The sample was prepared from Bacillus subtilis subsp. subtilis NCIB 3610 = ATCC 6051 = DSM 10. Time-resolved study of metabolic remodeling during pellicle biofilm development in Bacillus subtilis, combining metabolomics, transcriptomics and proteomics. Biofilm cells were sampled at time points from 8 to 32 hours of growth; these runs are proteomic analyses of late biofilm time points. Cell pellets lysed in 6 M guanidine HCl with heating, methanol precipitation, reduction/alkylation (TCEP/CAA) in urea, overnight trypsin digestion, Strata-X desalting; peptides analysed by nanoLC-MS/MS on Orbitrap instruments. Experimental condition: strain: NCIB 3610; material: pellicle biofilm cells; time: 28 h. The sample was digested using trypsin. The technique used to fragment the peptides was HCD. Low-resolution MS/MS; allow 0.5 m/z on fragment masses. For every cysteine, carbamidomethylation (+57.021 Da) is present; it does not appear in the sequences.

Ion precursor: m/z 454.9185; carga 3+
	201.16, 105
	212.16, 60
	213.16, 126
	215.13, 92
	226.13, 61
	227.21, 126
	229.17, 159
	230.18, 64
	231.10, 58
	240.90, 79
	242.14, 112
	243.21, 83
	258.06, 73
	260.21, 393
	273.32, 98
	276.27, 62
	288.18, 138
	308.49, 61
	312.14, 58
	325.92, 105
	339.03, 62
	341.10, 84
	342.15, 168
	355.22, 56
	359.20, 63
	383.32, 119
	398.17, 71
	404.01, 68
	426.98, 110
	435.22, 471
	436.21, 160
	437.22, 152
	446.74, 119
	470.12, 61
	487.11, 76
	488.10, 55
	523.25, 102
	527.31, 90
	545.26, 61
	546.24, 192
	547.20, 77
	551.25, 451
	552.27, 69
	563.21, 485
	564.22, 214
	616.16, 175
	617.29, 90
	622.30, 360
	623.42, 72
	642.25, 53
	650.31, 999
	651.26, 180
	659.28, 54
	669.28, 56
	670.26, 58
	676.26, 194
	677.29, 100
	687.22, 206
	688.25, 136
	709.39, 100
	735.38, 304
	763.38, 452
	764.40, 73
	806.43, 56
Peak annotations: 288.18 = y2, 435.22 = y3, 563.21 = y4, 676.26 = y5, 359.20 = b3, 487.11 = b4, 616.16 = b5, 308.49 = b5^2+, 687.22 = b6, 545.26 = y4-18, 546.24 = y4-17, 341.10 = b3-18, 470.12 = b4-17, 436.21 = y3 iso1, 547.20 = y4-17 iso1, 564.22 = y4 iso1, 617.29 = b5 iso1, 677.29 = y5 iso1
Shortlist:
- KTEQEALQFIR, probability 0.99
Mods: none
Formula: C60H99N17O19
Theoretical neutral mass: 1361.7303 Da
Error: +2.5 ppm
Intensity explained: 31%
Bonds covered: 7 of 10
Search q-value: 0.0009
Protein: Putative cysteine desulfurase NifS (nifS, P38033)
Organism: Bacillus subtilis
Observed mass: 1361.734 Da
Order not fixed by the main ion series: K1-E3, I10-R11